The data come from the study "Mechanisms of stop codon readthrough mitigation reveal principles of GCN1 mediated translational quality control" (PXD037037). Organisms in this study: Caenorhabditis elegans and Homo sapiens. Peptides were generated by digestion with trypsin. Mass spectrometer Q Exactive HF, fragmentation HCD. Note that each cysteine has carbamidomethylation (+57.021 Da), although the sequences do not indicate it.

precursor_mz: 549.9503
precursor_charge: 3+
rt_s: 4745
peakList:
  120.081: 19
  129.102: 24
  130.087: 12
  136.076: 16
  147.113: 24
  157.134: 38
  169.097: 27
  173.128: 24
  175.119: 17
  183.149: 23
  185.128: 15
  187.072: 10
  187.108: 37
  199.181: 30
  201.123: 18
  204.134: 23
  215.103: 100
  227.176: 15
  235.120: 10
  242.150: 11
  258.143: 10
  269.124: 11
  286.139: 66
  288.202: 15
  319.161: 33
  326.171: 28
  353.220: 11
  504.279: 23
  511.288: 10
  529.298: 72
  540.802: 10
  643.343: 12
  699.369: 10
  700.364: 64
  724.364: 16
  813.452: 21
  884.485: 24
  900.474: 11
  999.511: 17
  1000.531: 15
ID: LSPPHSEPDAISEIR
Confidence in the match: probable
Other candidates: none
Formula: C71H114N20O25
Mass error: +1.6 ppm
Explained intensity: 13%
Cleavages seen: 5 of 14
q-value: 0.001
Source protein: Argonaute protein hrde-1 (hrde-1, Q09249)
Position in protein: 243-257
Organism: Caenorhabditis elegans
Observed mass: 1646.829 Da
Residues whose order the peaks leave open: L1-S2, P3-E7, P8-I11, S12-E13
Assigned peaks: {"173.128": "a2", "504.279": "y4", "201.123": "b2", "175.119": "y1", "724.364": "y13++", "288.202": "y2", "900.474": "y8"}